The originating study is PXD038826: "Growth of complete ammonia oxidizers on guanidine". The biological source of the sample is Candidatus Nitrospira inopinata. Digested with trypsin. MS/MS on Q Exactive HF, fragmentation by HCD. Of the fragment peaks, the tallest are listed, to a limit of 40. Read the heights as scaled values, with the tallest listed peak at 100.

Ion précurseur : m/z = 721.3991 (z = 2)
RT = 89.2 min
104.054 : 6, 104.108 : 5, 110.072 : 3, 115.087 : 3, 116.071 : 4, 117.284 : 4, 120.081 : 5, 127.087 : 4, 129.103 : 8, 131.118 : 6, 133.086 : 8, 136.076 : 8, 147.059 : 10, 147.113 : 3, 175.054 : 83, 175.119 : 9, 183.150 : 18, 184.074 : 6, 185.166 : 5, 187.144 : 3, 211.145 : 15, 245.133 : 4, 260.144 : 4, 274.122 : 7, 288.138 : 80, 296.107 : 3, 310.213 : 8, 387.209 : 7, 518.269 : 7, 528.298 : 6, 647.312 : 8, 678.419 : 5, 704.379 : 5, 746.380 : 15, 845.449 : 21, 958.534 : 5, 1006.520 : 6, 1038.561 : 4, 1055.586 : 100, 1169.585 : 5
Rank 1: (+43.01)-MLVPIVVEQTNR, probability 0.90
Mods: carbamylation on the N-terminus; Chemical formula: C62H108N18O19S; Theoretical neutral mass: 1440.7759 Da; Error: +5.4 ppm; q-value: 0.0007; Organism: Candidatus Nitrospira; Neutral mass: 1440.784 Da
Annotation:
104.054 : 6 [immonium M], 104.108 : 5 [unassigned], 110.072 : 3 [unassigned], 115.087 : 3 [unassigned], 116.071 : 4 [unassigned], 117.284 : 4 [unassigned], 120.081 : 5 [unassigned], 127.087 : 4 [unassigned], 129.103 : 8 [unassigned], 131.118 : 6 [unassigned], 133.086 : 8 [unassigned], 136.076 : 8 [unassigned], 147.059 : 10 [a1], 147.113 : 3 [unassigned], 175.054 : 83 [b1], 175.119 : 9 [y1], 183.150 : 18 [internal PI-CO], 184.074 : 6 [unassigned], 185.166 : 5 [unassigned], 187.144 : 3 [unassigned], 211.145 : 15 [internal PI], 245.133 : 4 [unassigned], 260.144 : 4 [a2], 274.122 : 7 [unassigned], 288.138 : 80 [b2], 296.107 : 3 [unassigned], 310.213 : 8 [internal LVP], 387.209 : 7 [b3], 518.269 : 7 [y4], 528.298 : 6 [y9++], 647.312 : 8 [y5], 678.419 : 5 [unassigned], 704.379 : 5 [unassigned], 746.380 : 15 [y6], 845.449 : 21 [y7], 958.534 : 5 [y8], 1006.520 : 6 [unassigned], 1038.561 : 4 [y9-NH3], 1055.586 : 100 [y9], 1169.585 : 5 [unassigned]